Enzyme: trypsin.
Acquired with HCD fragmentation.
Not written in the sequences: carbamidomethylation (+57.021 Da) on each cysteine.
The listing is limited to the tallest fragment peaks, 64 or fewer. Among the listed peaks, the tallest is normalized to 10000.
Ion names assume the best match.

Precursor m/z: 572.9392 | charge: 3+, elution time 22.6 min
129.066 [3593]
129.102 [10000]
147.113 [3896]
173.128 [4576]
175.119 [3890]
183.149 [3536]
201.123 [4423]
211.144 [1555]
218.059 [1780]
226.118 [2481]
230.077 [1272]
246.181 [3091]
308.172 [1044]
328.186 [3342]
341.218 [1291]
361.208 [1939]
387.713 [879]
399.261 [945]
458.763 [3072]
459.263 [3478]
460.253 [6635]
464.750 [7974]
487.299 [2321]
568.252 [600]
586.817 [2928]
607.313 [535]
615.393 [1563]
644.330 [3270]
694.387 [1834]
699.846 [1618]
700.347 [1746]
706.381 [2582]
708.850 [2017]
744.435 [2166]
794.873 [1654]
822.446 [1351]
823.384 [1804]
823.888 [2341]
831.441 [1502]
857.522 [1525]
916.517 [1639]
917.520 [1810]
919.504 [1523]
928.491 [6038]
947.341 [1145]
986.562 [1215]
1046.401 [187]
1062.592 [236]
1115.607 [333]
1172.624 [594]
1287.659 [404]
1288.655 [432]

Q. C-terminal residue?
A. R (arginine).

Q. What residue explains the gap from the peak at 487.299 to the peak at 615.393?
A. The gap amounts to 128.094; the matching residue is lysine (K) at residue mass 128.095.

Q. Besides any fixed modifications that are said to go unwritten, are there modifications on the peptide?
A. No, there is none to report.

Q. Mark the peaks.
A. 175.119 y1, 129.066 b2, 644.330 y11 2+, 586.817 y10 2+, 823.888 y15 2+ isotope, 487.299 y4, 744.435 y6, 708.850 y12 2+, 823.384 y15 2+, 700.347 y12-H2O 2+ isotope, 794.873 y14 2+, 699.846 y12-H2O 2+, 615.393 y5, 857.522 y7, 230.077 int(GGD), 986.562 y8, 1172.624 y10, 1288.655 y11 isotope, 1287.659 y11, 1115.607 y9

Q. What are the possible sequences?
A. AGGDEDGEELEKAQLR (almost certain)

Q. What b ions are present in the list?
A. b2.

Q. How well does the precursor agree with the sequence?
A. Taking 572.9394 as the calculated m/z, the error equals -0.3 ppm.

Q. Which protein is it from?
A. Kinesin-like protein KIF16B (KIF16B, Q96L93), residues 809 to 824.

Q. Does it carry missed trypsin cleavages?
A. The missed-cleavage count is 1, with no cut after K12.